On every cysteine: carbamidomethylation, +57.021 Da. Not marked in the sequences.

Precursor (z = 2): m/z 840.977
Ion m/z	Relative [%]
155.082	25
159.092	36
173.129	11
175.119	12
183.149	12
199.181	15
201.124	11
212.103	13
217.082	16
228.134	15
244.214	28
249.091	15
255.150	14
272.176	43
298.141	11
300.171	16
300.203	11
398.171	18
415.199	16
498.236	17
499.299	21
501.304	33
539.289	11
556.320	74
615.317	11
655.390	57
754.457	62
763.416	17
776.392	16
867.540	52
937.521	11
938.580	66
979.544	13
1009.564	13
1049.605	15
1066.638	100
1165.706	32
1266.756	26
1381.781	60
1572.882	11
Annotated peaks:
ion	m/z
y1 +R	175.119
y5	499.299
y6 +G	556.320
y7 +V	655.390
y8 +V	754.457
y9 +L	867.540
y10 +A	938.580
y11 +Q	1066.638
y12 +V	1165.706
y13 +T	1266.756
y14 +D	1381.781
b2 +WL	300.171
b3 +D	415.199
b5 +TV	615.317
y6-NH3	539.289
y11-NH3	1049.605
b4-H2O	498.236
a2	272.176
internal GP	155.082
internal TV-CO	173.129
internal TV	201.124
internal GPG	212.103
internal DT	217.082
internal VQ	228.134
imm W	159.092
Best hit: WLDTVQALVVGPGLGR, high
Taxon: Entamoeba histolytica

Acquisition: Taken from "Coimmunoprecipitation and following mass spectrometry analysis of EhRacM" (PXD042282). Material from Entamoeba histolytica HM-1:IMSS was analysed. Conditions of this sample: strain: HM-1:IMSS; material: trophozoites; genotype: HA-EhRacM overexpression; treatment: DSP crosslinking; medium: BIS medium; extract: anti-HA co-immunoprecipitation eluate. Cleaved with trypsin. Spectra from Orbitrap Fusion Lumos.